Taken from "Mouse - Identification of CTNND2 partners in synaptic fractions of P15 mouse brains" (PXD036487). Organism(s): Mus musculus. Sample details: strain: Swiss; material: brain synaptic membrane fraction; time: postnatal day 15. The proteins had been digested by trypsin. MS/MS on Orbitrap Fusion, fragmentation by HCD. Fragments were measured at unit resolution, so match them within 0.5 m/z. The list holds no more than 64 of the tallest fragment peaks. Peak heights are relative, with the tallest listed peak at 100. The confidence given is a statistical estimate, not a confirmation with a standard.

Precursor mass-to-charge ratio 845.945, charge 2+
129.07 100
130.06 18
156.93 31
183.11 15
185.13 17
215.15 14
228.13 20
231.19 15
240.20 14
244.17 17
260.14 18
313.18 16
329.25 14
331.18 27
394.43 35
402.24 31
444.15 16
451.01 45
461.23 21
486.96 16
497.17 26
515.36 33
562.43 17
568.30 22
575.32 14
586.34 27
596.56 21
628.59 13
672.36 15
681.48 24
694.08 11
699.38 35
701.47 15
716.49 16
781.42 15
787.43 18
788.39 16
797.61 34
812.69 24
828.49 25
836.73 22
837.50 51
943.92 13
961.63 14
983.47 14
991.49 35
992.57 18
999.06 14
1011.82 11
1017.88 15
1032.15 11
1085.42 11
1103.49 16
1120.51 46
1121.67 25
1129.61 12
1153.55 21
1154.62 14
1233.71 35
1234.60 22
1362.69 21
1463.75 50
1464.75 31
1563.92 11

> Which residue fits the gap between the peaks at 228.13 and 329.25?
The residue mass of threonine (T) is 101.05, which matches the gap of 101.12.

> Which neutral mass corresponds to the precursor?
1689.875 Da. Working: subtract the proton mass 1.00728 from the m/z, then multiply by 2.

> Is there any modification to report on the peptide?
No.

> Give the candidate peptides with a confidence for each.
KVTELENDSLTSGGLK
Confidence in the match: very high, 99%

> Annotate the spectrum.
129.07 = y1-H2O; 228.13 = b2; 260.14 = y2; 329.25 = b3; 461.23 = y5; 562.43 = y6; 672.36 = a6; 716.49 = b14++; 991.49 = y10; 992.57 = y10 iso1; 1103.49 = y11-NH3; 1120.51 = y11; 1121.67 = y11 iso1; 1129.61 = b10; 1233.71 = y12; 1234.60 = y12 iso1; 1362.69 = y13; 1463.75 = y14; 1464.75 = y14 iso1